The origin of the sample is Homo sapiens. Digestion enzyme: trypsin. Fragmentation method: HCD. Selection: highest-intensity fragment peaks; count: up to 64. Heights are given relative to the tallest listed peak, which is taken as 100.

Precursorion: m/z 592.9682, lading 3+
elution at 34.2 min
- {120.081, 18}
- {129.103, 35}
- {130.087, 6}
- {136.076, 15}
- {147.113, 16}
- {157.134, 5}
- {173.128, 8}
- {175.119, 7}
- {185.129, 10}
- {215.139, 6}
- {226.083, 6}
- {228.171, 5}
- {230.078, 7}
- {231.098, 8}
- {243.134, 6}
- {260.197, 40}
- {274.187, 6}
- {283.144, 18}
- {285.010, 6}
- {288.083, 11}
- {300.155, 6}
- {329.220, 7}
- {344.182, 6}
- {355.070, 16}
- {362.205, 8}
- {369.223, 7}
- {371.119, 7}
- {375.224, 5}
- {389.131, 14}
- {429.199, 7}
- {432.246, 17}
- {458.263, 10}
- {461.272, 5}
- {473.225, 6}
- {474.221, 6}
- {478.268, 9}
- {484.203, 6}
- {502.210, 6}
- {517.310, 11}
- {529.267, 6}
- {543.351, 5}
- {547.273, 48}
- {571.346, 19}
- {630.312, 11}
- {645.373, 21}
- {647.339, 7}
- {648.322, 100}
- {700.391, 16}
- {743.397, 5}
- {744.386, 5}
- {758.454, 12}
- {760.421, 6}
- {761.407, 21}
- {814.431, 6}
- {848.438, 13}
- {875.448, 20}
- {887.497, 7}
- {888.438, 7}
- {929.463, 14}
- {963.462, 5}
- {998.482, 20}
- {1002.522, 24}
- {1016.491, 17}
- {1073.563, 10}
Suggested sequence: KVTELENDSLTN(+0.98)GDLK
P(correct): 99%
Modified residues: deamidation on N12
Chemical formula: C74H125N19O31
Bond coverage: 14 of 15
Observed mass: 1775.883 Da
Order taken from the database: K1-V2
Annotation:
mz,ion
147.11,y(1)
260.20,y(2)
375.22,y(3)
432.25,y(4)
547.27,y(5)
648.32,y(6)
761.41,y(7)
848.44,y(8)
963.46,y(9)
228.17,b(2)
329.22,b(3)
458.26,b(4)
571.35,b(5)
700.39,b(6)
814.43,b(7)
929.46,b(8)
1016.49,b(9)
129.10,y(1)-18
130.09,y(1)-17
529.27,y(5)-18
630.31,y(6)-18
743.40,y(7)-18
744.39,y(7)-17
998.48,b(9)-18
543.35,a(5)
215.14,LT internal
230.08,ND internal
231.10,TE internal
243.13,EL internal
288.08,N(+0.98)GD internal
344.18,TEL internal
389.13,TN(+0.98)GD internal
473.23,TELE internal